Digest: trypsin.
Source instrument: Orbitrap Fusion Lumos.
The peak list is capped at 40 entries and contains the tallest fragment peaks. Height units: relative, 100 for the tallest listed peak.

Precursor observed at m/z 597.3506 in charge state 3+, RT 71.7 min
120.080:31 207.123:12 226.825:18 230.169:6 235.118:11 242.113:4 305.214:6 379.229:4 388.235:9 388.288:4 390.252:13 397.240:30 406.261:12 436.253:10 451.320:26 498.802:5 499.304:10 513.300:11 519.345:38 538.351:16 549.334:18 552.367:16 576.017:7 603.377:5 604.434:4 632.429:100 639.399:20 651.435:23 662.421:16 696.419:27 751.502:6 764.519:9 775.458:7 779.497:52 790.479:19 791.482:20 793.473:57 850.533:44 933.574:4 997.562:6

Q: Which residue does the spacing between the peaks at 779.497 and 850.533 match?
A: The gap comes to 71.036. The residue that fits is alanine (A), residue mass 71.037.

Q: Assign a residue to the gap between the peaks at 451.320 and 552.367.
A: Measured gap 101.047 versus residue mass 101.048: a match to threonine (T).

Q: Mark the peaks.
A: 120.08: imm F | 242.11: int(PGS) | 305.21: whole tag | 388.24: y5-18^2 | 397.24: y5^2 | 406.26: b1 | 451.32: y1 | 519.35: b2 | 552.37: y2 | 576.02: precursor-64^3 | 604.43: a3 | 632.43: b3 | 639.40: y3 | 696.42: y4 | 751.50: a4 | 775.46: y5-18 | 779.50: b4 | 793.47: y5 | 850.53: b5 | 933.57: b6-64 | 997.56: b6

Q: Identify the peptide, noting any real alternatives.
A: (+304.21)-TLIFAM(+15.99)PGSTK(+304.21)
ID confidence: very strong

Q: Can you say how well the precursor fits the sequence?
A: The computed m/z is 597.3508; the error is therefore -0.3 ppm.